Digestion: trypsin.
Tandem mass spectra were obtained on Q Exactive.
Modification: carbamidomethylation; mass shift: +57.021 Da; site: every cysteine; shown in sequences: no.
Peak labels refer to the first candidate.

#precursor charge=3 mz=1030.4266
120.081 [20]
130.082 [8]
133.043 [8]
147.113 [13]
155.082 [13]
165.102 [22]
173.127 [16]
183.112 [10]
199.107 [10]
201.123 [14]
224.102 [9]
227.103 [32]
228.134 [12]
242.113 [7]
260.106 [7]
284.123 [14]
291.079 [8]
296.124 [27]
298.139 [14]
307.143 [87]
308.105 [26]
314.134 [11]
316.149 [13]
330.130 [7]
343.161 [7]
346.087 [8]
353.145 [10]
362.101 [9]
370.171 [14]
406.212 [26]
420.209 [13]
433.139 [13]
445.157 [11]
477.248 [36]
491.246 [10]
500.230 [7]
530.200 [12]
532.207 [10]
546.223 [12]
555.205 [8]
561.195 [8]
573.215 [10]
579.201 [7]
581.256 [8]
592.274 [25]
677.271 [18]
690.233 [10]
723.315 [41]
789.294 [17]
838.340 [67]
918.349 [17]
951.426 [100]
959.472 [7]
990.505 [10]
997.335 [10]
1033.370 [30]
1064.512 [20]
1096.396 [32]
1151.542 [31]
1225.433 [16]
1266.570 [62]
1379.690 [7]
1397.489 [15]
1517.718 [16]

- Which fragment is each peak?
  Imm-F (120.081), Imm-C(cam) (133.043), y1 (147.113), int(PG) (155.082), int(SI-CO) (173.127), int(SI-H2O) (183.112), int(PE-CO) (199.107), int(SI) (201.123), int(PGS-H2O) (224.102), int(PE) (227.103), int(PGS) (242.113), int(CV) (260.106), int(GPE) (284.123), int(PES-H2O) (296.124), int(SID-H2O) (298.139), y2 (307.143), b2 (308.105), int(PES) (314.134), int(SID) (316.149), int(DMD) (362.101), int(PGSQ) (370.171), y3 (406.212), int(DMDA) (433.139), y4 (477.248), int(PGSQC) (530.200), y5 (592.274), b6 (677.271), int(PGSQCC) (690.233), y6 (723.315), y7 (838.340), y8 (951.426), b8 (997.335), y9 (1064.512), b9 (1096.396), y10 (1151.542), b10 (1225.433), y11 (1266.570), b12 (1397.489)

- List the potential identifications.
  1. FCPGSQCCVEDGPESIDSIIDMDAVCK, probability 99%
Probable co-eluting peptide: GAVDDDVAEADIISTVEFNHSGELLATGDK/3 at m/z 1030.16, with b3 (228.134), b4 (343.161), y4 (420.209), y5 (491.246), b6 (573.215), y10 (990.505), y14 (1517.718)